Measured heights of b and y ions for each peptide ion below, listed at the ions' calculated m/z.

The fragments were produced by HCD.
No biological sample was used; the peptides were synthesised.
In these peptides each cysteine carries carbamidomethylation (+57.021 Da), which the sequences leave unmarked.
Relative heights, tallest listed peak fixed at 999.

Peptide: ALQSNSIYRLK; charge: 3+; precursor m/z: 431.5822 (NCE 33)
147.113 999 (y1)
185.128 310 (b2)
260.197 320 (y2)
390.242 70 (y6²⁺)
416.298 170 (y3)
490.780 100 (y8²⁺)
517.275 310 (b9²⁺)
554.809 110 (y9²⁺)
573.817 140 (b10²⁺)
579.361 969 (y4)
692.445 300 (y5)
779.477 410 (y6)
893.520 210 (y7)
980.552 230 (y8)

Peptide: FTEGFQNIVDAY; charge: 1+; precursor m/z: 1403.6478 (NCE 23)
435.187 10 (b4)
582.256 20 (b5)
694.341 60 (y6)
710.314 170 (b6)
822.399 130 (y7)
824.357 190 (b7)
937.441 999 (b8)
969.468 40 (y8)
1026.489 70 (y9)
1036.510 779 (b9)
1151.537 569 (b10)
1155.532 100 (y10)
1222.574 909 (b11)

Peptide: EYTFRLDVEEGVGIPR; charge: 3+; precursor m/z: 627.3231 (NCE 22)
271.176 50 (y5²⁺)
272.172 220 (y2)
293.113 80 (b2)
364.208 80 (y7²⁺)
385.256 90 (y3)
442.277 999 (y4)
512.759 20 (b8²⁺)
541.346 200 (y5)
577.280 120 (b9²⁺)
598.367 579 (y6)
641.801 130 (b10²⁺)
670.312 200 (b11²⁺)
719.846 90 (b12²⁺)
727.410 210 (y7)
743.904 90 (y13²⁺)
748.357 40 (b13²⁺)
794.428 360 (y14²⁺)
856.452 110 (y8)
925.441 30 (b7)
1024.510 40 (b8)
1153.552 30 (b9)
1339.616 50 (b11)

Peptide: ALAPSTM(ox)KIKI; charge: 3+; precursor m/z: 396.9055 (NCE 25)
132.102 20 (y1)
185.128 440 (b2)
256.166 50 (b3)
260.197 90 (y2)
373.281 10 (y3)
418.749 50 (y7²⁺)
467.276 999 (y8²⁺)
501.376 10 (y4)
502.794 839 (y9²⁺)
559.336 40 (y10²⁺)
648.411 10 (y5)
749.459 20 (y6)
836.491 80 (y7)
933.544 20 (y8)